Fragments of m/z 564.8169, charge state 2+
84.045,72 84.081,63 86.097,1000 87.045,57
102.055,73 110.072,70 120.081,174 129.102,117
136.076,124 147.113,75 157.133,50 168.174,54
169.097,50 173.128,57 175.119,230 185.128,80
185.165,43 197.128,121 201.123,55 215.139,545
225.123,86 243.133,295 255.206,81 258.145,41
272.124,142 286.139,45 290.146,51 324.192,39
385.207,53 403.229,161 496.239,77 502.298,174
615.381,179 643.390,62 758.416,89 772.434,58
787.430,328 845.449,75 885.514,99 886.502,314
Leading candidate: EIVD(+57.02)LVLDR (probable, 90%)
Mods: carbamidomethylation on D4
Elemental formula: C49H85N13O17
Bonds covered: 7 of 8
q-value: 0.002
Order not fixed by the main ion series: E1-I2
Peak labels: E-18 immonium 84.045, L/I immonium 86.097, a1 102.055, y1 175.119, a2 215.139, b2-18 225.123, b2 243.133, internal D(+57.02)L-28 258.145, internal VD(+57.02) 272.124, internal D(+57.02)L 286.139, y2 290.146, b3-18 324.192, internal IVD(+57.02) 385.207, y3 403.229, b4-18 496.239, y4 502.298, y5 615.381, y6 787.430, y7 886.502

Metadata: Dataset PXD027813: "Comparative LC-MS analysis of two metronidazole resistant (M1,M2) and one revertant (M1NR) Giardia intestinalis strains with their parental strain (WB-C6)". Sample species: Giardia lamblia ATCC 50803. Recorded for this sample: material: trophozoite cells; medium: TYI-S-33; strain: WB-C6; genotype: parental, metronidazole sensitive. Digestion enzyme: trypsin. For these measurements the instrument was Q Exactive Plus and fragmentation was done by HCD.